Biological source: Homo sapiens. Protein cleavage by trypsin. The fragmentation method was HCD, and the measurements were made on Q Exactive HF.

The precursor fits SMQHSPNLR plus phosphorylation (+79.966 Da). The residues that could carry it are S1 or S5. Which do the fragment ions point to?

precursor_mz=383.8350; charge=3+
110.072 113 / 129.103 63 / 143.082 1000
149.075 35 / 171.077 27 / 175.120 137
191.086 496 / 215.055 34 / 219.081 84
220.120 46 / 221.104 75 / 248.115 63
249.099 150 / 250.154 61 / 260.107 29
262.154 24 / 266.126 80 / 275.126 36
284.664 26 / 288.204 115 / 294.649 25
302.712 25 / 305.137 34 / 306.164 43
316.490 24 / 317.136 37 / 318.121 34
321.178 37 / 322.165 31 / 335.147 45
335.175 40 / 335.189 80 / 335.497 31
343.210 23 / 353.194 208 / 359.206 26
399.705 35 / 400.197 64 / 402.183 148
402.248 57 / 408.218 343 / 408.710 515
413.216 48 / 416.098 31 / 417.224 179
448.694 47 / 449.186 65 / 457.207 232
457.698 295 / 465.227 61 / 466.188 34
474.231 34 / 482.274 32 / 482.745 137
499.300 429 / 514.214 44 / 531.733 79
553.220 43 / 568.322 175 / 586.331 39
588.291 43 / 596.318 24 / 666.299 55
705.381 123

The site is S5, and the peptide is written SMQHS[Phospho]PNLR. Localization to S5 is in line with b2 at 219.081, y6^2 at 402.183 and y8^2 at 531.733; localization to S1 is not.

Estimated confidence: 0.99
Interpreted peaks: y1 175.120, y2 288.204, y3 402.248, y4 499.300, y4^2 250.154, y5 666.299, y6^2 402.183, y8^2 531.733, b2 219.081, y4-17 482.274, y5-98 568.322, y5-98^2 284.664, y6-98 705.381, y6-98^2 353.194, y7-98^2 417.224, y7-18^2 457.207, y7-17^2 457.698, y8-98^2 482.745, b4-18 466.188, b5-98 553.220, a2 191.086, int(MQ) 260.107, int(QH) 266.126, imm(H) 110.072